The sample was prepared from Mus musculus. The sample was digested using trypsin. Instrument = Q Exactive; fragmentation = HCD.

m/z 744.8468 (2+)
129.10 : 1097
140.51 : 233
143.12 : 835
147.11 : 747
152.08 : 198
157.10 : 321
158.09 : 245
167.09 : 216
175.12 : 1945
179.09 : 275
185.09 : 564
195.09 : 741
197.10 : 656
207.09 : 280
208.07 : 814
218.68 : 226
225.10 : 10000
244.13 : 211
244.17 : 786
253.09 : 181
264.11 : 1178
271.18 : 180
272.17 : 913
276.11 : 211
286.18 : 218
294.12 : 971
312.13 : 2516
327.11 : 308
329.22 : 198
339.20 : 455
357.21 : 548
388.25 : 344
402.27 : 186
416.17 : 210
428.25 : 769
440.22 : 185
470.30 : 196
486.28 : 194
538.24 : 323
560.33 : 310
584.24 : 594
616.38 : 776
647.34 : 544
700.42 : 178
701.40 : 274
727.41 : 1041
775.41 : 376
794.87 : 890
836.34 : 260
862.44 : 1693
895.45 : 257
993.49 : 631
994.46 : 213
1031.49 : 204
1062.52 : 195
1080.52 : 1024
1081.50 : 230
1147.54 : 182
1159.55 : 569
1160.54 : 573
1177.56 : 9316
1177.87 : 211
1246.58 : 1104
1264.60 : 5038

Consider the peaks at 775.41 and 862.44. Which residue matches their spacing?
Spacing 87.03 -> serine (S), residue mass 87.03.

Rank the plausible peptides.
SHSPSMSQSGSQLR, probability 99%

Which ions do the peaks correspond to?
175.12 y(1) +R, 647.34 y(6), 775.41 y(7) +Q, 862.44 y(8) +S, 993.49 y(9) +M, 1080.52 y(10) +S, 1177.56 y(11) +P, 1264.60 y(12) +S, 225.10 b(2) +SH, 312.13 b(3) +S, 158.09 y(1)-NH3, 271.18 y(2)-NH3, 1159.55 y(11)-H2O, 1160.54 y(11)-NH3, 1246.58 y(12)-H2O, 207.09 b(2)-H2O, 294.12 b(3)-H2O, 197.10 a(2), 157.10 int. SP-CO, 185.09 int. SP

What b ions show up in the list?
b2 and b3.

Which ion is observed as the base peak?
Assignment for m/z 225.10: b(2), i.e. the first 2 residues (SH), charge 1+.